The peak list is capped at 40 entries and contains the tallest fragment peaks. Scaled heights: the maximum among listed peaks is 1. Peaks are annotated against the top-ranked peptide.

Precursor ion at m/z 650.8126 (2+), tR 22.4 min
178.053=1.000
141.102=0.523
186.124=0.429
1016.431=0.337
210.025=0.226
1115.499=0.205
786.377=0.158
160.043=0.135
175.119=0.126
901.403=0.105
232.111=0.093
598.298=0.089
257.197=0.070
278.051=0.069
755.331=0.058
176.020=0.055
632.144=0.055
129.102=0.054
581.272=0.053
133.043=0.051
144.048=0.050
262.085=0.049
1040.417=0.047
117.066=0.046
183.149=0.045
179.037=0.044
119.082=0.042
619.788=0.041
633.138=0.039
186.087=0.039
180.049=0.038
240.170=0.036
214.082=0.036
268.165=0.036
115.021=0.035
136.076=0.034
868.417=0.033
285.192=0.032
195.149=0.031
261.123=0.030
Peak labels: b1 (186.124), y8 (1016.431), y9 (1115.499), y6 (786.377), y1 (175.119), y7 (901.403), y4 (598.298), a2 (257.197), y4-17 (581.272), b2-17 (268.165), immonium Y (136.076), b2 (285.192)
Peptide candidates:
1) [Carbamidomethyl]-KVDDSTPYYR (0.50)
2) K[Carbamidomethyl]VDDSTPYYR (0.40)
These differ only in where the modification sits.

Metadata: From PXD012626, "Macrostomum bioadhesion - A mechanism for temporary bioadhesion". The biological material was derived from Macrostomum lignano. The sample: strain: DV1; material: adhesive footprints. The digest was prepared with trypsin. These are HCD spectra acquired on Q Exactive.